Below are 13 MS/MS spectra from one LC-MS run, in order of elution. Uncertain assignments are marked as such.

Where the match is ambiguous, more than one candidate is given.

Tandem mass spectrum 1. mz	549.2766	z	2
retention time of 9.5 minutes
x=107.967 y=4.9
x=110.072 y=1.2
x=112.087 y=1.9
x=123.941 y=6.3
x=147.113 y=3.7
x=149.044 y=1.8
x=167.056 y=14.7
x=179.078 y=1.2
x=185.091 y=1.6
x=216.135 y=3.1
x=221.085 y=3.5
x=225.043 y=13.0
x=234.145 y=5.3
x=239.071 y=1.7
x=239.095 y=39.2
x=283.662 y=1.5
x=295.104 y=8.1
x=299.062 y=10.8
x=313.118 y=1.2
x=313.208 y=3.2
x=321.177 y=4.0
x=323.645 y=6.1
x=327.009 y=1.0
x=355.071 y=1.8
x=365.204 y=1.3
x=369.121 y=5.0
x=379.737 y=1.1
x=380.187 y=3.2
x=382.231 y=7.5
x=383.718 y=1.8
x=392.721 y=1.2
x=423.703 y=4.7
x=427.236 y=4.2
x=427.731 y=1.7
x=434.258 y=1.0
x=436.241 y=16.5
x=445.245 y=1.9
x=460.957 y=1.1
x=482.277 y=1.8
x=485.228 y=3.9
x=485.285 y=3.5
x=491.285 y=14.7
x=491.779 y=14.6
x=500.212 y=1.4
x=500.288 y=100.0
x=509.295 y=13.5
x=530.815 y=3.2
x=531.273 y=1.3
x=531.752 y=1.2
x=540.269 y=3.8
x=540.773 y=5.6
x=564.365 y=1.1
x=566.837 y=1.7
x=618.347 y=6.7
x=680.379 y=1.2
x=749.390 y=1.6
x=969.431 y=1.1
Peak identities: nothing assigned
Leading candidate: unidentified
Precursor neutral mass: 1096.539 Da

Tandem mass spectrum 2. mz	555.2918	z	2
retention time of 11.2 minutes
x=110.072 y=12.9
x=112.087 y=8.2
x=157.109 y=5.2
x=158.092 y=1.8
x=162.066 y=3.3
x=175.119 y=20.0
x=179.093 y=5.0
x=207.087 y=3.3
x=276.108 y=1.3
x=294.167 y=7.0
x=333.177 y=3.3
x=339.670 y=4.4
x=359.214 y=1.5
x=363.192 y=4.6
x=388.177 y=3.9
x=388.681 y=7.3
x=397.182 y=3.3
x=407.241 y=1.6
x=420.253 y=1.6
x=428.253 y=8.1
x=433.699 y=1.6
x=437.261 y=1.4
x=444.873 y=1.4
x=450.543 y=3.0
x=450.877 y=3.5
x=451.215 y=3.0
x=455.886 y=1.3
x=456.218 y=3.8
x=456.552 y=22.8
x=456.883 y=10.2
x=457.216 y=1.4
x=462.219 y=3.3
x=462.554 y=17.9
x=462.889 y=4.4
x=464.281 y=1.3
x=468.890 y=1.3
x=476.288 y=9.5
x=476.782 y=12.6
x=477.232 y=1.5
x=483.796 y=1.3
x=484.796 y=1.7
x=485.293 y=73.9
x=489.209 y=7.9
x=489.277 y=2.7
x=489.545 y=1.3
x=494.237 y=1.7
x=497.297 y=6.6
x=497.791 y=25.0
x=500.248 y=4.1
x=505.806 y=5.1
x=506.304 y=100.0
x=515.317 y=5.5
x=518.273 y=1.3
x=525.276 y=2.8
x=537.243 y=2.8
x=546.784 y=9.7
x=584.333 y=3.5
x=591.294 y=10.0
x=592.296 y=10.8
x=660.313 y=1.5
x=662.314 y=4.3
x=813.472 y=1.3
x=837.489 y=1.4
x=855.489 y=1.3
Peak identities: nothing assigned
Leading candidate: unidentified
Precursor neutral mass: 1108.569 Da

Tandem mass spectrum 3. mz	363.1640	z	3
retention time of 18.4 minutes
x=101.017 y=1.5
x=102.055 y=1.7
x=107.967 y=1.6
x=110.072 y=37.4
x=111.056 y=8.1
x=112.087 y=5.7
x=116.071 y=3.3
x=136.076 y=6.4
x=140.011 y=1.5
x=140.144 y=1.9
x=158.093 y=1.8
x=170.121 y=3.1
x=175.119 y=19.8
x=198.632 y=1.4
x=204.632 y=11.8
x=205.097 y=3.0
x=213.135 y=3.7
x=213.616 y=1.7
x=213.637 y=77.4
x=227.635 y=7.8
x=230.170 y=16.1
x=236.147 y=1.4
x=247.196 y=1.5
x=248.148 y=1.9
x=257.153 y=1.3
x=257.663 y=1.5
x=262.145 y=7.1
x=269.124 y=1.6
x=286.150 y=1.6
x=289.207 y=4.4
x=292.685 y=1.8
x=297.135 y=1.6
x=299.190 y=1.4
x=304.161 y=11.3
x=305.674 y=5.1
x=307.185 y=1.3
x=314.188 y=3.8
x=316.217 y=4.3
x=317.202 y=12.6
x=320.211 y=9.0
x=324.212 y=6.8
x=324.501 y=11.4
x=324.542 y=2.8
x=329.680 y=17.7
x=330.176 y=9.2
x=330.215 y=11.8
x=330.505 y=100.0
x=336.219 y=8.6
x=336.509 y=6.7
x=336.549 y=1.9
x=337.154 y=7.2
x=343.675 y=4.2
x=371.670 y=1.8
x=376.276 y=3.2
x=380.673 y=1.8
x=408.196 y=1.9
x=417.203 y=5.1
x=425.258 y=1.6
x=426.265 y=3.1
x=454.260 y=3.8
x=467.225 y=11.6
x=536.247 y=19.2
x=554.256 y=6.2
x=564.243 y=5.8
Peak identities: nothing assigned
Leading candidate: none found
Precursor neutral mass: 1086.470 Da

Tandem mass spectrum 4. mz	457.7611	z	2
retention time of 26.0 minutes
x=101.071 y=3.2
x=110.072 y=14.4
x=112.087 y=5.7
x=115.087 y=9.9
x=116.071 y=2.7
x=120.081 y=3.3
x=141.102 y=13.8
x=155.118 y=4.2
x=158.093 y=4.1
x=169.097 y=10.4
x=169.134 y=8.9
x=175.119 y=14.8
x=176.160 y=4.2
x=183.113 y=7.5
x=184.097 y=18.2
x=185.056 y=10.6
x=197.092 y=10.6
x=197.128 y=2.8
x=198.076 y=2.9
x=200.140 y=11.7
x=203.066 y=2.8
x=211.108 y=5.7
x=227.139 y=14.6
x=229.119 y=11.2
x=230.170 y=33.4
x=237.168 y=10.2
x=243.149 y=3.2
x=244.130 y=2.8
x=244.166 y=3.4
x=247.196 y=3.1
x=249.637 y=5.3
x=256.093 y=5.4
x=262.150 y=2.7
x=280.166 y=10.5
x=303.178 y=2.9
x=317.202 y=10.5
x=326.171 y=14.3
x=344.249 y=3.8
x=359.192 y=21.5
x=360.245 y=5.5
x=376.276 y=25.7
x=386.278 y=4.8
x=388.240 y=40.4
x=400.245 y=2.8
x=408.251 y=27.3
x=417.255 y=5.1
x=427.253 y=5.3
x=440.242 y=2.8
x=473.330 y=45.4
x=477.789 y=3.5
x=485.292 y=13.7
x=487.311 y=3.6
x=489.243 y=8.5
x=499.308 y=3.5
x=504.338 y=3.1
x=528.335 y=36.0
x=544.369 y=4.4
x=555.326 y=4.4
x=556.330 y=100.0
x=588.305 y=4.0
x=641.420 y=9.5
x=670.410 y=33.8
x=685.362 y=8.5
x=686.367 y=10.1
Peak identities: nothing assigned
Leading candidate: unknown
Precursor neutral mass: 913.508 Da

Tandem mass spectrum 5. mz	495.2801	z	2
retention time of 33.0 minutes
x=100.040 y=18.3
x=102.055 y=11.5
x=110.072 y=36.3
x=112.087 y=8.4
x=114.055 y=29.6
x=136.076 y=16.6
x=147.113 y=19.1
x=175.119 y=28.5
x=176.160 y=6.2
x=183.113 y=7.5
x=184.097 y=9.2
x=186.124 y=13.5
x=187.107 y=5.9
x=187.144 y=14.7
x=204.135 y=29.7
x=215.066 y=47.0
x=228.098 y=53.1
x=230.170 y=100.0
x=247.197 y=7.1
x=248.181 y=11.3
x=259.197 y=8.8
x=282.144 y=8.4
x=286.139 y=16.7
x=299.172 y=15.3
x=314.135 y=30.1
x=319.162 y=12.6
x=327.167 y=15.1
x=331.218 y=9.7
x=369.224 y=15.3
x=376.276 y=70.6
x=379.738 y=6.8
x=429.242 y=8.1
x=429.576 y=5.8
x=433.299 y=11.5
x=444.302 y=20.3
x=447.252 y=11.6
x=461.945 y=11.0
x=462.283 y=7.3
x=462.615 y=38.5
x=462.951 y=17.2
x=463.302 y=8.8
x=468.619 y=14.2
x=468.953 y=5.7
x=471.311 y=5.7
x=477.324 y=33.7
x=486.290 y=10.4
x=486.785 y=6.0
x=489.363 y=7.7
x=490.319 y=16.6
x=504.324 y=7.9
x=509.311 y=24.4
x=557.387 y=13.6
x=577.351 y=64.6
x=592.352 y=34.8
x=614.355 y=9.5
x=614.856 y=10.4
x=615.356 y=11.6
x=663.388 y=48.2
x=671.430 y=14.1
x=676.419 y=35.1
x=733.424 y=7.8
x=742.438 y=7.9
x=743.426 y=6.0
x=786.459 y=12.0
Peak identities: 376.28 (y1 +K(+229.16)), 477.32 (y2 +T), 592.35 (y3 +D), 663.39 (y4 +A), 114.06 (b1 +(+42.01)-A), 228.10 (b2 +N), 327.17 (b3 +V), 299.17 (a3), 286.14 (int. VAD), 230.17 (cleaved tag)
Leading candidate: (+42.01)-ANVADTK(+229.16)
Conf.: 80%
Precursor neutral mass: 988.546 Da

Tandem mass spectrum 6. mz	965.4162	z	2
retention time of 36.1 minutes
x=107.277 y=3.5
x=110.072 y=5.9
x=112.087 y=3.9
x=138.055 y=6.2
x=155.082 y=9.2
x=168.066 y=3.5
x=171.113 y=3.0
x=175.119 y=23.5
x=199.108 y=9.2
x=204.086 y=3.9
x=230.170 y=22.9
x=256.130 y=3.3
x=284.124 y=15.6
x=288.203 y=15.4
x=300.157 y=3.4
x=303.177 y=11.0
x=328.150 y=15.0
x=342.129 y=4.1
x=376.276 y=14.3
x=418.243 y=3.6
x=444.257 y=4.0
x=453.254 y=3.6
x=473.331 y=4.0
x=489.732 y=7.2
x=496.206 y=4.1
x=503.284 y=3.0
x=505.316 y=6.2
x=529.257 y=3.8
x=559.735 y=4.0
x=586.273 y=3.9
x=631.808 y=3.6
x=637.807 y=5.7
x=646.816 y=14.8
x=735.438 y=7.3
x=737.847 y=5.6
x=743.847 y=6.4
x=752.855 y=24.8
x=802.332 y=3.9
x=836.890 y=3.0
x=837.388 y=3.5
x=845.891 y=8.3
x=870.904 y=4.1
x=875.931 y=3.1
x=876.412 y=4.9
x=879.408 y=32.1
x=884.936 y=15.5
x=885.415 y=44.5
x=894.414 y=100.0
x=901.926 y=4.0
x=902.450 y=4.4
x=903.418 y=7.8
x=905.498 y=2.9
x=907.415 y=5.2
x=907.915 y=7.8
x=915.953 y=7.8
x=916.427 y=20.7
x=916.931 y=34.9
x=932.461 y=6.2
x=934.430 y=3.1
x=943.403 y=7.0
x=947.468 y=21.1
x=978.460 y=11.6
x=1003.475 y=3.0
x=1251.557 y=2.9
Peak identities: nothing assigned
Leading candidate: unidentified
Precursor neutral mass: 1928.818 Da

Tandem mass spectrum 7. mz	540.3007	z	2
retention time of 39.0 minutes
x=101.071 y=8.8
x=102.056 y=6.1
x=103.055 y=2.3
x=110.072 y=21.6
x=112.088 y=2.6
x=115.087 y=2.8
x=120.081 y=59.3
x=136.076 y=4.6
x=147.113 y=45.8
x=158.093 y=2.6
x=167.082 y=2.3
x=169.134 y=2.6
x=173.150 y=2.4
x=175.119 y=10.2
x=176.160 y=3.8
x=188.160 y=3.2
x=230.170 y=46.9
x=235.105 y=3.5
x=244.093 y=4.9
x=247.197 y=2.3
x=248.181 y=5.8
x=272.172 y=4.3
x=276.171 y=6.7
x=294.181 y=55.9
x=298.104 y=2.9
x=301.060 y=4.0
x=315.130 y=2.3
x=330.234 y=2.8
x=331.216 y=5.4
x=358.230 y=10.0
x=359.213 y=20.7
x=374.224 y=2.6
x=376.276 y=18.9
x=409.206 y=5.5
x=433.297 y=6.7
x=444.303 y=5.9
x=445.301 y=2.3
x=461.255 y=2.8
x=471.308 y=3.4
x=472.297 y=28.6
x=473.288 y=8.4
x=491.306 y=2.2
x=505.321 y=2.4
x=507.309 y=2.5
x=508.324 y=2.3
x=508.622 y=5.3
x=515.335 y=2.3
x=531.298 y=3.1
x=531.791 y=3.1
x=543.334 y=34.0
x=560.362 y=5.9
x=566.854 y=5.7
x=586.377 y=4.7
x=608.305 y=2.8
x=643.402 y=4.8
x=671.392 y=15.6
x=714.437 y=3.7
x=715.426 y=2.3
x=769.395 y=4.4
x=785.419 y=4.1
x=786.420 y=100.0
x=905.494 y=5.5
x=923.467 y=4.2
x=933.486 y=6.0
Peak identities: 175.12 (y1 +R), 276.17 (y2 +T), 608.31 (y6), 359.21 (b1 +(+229.16)-E), 472.30 (b2 +L), 543.33 (b3 +A), 158.09 (y1-NH3), 786.42 (b6-H2O), 331.22 (a1), 444.30 (a2), 515.34 (a3), 531.30 (precursor-H2O++), 531.79 (precursor-NH3++), 102.06 (imm(E)), 112.09 (imm(R-NH3)), 230.17 (cleaved tag)
Leading candidate: (+229.16)-ELASSSTR
Conf.: 50%
Precursor neutral mass: 1078.587 Da

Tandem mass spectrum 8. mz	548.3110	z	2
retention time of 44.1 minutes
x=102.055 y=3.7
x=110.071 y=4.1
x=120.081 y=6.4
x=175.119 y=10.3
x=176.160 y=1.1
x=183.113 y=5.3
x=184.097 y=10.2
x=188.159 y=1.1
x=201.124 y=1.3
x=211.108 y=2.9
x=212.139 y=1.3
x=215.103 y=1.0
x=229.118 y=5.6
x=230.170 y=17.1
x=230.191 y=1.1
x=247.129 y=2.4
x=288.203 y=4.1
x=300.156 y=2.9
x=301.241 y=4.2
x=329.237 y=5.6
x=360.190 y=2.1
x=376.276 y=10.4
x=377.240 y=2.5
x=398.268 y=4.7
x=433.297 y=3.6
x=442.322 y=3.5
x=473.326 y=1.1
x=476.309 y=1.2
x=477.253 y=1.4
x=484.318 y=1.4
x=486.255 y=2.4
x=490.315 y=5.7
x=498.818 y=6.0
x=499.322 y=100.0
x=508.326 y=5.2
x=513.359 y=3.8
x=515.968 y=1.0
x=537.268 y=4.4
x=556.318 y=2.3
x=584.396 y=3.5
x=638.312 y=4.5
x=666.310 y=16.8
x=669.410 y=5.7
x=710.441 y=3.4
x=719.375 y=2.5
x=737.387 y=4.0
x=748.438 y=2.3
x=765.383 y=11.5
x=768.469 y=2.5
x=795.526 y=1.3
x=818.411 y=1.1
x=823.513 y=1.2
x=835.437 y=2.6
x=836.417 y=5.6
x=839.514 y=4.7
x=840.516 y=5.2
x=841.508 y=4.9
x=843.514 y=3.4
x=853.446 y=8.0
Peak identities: 175.12 (y1 +R), 288.20 (y2 +L), 329.24 (b1 +(+229.16)-V), 442.32 (b2 +L), 513.36 (b3 +A), 584.40 (b4 +A), 556.32 (y6-H3PO4), 669.41 (y7-H3PO4), 710.44 (b6-H3PO4), 301.24 (a1), 499.32 (precursor-H3PO4++), 230.17 (cleaved tag)
Leading candidate: (+229.16)-VLAAGS(+79.97)LR
Conf.: 80%
Precursor neutral mass: 1094.607 Da

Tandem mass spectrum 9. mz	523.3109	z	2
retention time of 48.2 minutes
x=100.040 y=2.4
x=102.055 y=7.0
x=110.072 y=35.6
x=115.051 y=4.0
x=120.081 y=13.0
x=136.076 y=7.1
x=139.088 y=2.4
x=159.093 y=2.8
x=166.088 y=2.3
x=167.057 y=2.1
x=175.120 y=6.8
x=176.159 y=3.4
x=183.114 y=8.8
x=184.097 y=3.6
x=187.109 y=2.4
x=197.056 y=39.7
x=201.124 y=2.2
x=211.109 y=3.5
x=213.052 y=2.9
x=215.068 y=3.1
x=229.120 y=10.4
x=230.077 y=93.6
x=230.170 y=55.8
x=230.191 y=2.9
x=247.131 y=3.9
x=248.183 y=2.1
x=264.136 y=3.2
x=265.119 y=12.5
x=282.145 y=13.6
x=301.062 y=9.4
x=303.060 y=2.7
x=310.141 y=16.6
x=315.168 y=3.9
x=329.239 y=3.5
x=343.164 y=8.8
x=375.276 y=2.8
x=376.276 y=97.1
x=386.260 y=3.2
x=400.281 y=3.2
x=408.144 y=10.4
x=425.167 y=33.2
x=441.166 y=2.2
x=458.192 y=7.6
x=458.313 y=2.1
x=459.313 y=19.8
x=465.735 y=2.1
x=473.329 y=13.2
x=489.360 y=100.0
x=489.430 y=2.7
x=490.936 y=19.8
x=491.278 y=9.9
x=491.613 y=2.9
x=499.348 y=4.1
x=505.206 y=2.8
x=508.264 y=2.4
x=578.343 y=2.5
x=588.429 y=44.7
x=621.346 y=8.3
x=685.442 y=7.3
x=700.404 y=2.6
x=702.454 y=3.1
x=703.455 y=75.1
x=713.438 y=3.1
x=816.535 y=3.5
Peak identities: nothing assigned
Leading candidate: unidentified
Precursor neutral mass: 1044.607 Da

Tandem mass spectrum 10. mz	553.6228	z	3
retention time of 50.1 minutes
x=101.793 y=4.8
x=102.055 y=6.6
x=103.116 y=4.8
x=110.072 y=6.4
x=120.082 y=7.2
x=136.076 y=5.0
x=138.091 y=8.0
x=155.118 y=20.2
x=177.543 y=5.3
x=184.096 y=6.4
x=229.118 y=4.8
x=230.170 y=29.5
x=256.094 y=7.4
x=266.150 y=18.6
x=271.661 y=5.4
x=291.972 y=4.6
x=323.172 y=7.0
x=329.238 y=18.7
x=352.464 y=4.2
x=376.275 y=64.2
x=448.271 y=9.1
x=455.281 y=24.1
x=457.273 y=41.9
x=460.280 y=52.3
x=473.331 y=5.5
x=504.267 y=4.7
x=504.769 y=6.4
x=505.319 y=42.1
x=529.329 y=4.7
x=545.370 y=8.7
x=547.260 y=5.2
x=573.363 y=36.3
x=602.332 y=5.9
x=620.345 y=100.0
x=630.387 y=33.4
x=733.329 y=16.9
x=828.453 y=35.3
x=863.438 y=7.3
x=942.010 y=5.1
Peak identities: 376.28 (y1 +K(+229.16)), 505.32 (y2 +E), 620.35 (y3 +D), 329.24 (b1 +(+229.16)-V), 460.28 (b2 +M), 573.36 (b3 +I), 630.39 (b4 +G), 602.33 (y3-H2O), 828.45 (b6-H3PO4), 545.37 (a3), 229.12 (int. ID), 102.06 (imm(E)), 230.17 (cleaved tag)
Leading candidate: (+229.16)-VMIGES(+79.97)IDEK(+229.16)
Conf.: 95%
Explained intensity: 64% | Precursor neutral mass: 1657.847 Da | Stretches of unproven order: E5-I7

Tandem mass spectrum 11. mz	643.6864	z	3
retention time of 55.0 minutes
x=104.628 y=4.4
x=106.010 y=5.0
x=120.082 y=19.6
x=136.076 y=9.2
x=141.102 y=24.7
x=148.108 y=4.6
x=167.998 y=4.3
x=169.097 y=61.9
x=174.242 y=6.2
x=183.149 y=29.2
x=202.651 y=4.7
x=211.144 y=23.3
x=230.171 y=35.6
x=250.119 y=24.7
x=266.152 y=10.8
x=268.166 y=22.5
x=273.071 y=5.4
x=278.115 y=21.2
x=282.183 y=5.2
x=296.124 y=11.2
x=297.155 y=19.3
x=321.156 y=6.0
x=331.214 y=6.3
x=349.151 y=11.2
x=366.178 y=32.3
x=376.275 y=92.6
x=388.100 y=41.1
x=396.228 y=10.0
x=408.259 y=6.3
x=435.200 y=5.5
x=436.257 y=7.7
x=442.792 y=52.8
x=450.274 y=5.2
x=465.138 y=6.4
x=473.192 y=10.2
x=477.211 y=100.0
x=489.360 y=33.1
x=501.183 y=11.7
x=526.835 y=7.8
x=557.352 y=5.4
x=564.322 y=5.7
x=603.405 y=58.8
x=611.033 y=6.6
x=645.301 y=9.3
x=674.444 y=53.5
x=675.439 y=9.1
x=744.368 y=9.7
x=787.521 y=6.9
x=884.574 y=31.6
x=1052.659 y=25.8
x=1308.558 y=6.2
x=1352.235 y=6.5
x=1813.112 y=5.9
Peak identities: nothing assigned
Leading candidate: none found
Precursor neutral mass: 1928.037 Da

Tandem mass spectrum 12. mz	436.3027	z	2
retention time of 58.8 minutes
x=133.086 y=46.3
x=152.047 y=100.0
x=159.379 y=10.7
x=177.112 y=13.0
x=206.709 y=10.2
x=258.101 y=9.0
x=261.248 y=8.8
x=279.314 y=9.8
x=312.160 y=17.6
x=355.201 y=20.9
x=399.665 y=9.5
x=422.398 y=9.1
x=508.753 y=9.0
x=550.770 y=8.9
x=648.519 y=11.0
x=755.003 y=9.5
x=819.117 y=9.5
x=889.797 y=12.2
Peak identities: nothing assigned
Leading candidate: none found
Precursor neutral mass: 870.591 Da

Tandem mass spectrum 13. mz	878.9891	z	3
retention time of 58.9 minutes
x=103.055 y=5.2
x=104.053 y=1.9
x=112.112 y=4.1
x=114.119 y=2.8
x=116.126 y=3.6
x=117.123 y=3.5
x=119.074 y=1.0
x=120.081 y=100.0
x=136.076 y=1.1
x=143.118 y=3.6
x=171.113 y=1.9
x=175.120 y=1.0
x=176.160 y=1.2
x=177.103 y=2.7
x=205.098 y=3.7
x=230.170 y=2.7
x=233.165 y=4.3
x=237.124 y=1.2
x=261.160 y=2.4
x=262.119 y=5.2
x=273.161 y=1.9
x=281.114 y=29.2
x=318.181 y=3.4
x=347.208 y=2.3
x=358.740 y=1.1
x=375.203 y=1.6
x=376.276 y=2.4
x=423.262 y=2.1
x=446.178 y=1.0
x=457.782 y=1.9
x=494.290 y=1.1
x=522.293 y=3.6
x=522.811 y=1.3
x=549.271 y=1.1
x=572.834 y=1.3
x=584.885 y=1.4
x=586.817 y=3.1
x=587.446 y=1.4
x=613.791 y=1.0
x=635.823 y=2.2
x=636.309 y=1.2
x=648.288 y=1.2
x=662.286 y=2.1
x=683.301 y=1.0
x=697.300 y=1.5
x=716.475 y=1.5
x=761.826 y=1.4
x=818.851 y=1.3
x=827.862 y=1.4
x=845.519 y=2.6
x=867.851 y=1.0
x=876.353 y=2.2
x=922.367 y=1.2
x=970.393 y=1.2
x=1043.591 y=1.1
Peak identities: nothing assigned
Leading candidate: unknown
Precursor neutral mass: 2633.945 Da

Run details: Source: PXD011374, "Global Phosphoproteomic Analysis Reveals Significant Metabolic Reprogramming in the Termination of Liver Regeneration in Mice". Organism of origin: Mus musculus. The study maps protein phosphorylation in mouse liver at day 5 after partial hepatectomy, the termination phase of liver regeneration. It compares this with control liver. Samples were TMT-labelled and pooled, fractionated by high-pH reverse-phase chromatography, and phosphopeptides were enriched before LC-MS/MS. Recorded for this sample: material: liver; extract: phosphopeptides (IMAC enrichment). The proteins had been digested by trypsin. The instrument was Q Exactive Plus, and the fragmentation method was HCD.